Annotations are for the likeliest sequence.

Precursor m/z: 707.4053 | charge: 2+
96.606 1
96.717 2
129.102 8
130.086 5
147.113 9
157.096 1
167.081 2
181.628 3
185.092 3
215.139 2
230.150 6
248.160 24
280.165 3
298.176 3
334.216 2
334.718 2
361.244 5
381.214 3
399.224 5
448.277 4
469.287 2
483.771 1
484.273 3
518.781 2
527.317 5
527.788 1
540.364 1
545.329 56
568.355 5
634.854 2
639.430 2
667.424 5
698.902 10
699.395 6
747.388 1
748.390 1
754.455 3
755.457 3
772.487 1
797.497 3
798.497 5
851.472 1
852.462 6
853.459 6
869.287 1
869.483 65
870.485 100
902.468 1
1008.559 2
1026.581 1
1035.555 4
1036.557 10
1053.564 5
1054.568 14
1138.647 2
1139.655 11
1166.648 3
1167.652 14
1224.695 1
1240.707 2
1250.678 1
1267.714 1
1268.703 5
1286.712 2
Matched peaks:
mz,ion
147.113,y1+ +K
248.160,y2+ +T
361.244,y3+ +L
448.277,y4+ +S
545.329,y5+ +P
747.388,y7+ +SD
469.287,b4+
568.355,b5+ +V
667.424,b6+ +V
334.216,b6++
754.455,b7+ +S
869.483,b8+ +D
483.771,b9++ +P
1053.564,b10+ +S
1166.648,b11+ +L
129.102,y1-H2O+
130.086,y1-NH3+
230.150,y2-H2O+
527.317,y5-H2O+
851.472,b8-H2O+
852.462,b8-NH3+
1035.555,b10-H2O+
1250.678,b12-NH3+
540.364,a5+
639.430,a6+
157.096,internal PS-CO
167.081,internal PS-H2O
185.092,internal PS
215.139,internal LT
280.165,internal PSL-H2O
298.176,internal PSL
399.224,internal PSLT
853.459,b8-NH3+ M+1
Ranking: {"RLAQVVSDPSLTK": 0.99}
PTMs: none; Chemical formula: C61H108N18O20; Intensity explained: 54%; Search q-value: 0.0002; Residues whose order the peaks leave open: R1-Q4

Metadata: In terms of species, the sample is from Arabidopsis thaliana. Digestion protease: trypsin. Acquisition: HCD on Orbitrap Fusion.